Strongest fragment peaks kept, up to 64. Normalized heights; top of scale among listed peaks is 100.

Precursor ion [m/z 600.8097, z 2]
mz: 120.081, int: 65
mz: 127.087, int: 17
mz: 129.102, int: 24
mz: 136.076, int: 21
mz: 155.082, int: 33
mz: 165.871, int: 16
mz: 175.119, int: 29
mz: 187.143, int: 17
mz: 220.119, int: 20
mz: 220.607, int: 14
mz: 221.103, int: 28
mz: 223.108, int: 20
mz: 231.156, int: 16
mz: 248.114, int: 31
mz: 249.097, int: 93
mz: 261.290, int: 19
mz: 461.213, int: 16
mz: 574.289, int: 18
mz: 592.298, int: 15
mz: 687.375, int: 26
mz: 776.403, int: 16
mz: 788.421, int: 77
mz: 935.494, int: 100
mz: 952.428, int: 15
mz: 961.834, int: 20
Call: QHFTLLGNDR 0.99
PTMs: none
Chemical formula: C52H81N17O16
Calculated monoisotopic mass: 1199.6047 Da
Backbone bonds with an ion: 6 of 9
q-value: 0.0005
Order not fixed by the main ion series: Q1-H2, G7-D9
Annotation: y8+ at 935.494; b2-NH3+ at 249.097; y7+ at 788.421; immonium F at 120.081; b2-H2O+ at 248.114; y1+ at 175.119; y6+ at 687.375; y5+ at 574.289; y4+ at 461.213; p-NH3++ at 592.298

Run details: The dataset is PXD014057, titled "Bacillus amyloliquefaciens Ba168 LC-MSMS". Sample species: Bacillus amyloliquefaciens. Recorded for this sample: strain: Ba168 (CGMCC 6462); material: culture supernatant proteins; medium: inorganic nitrogen medium (glucose, ammonium sulfate); time: 72 h; extract: ammonium sulfate precipitate, tryptic digest. The peptides result from digestion with trypsin. MS instrument: Q Exactive.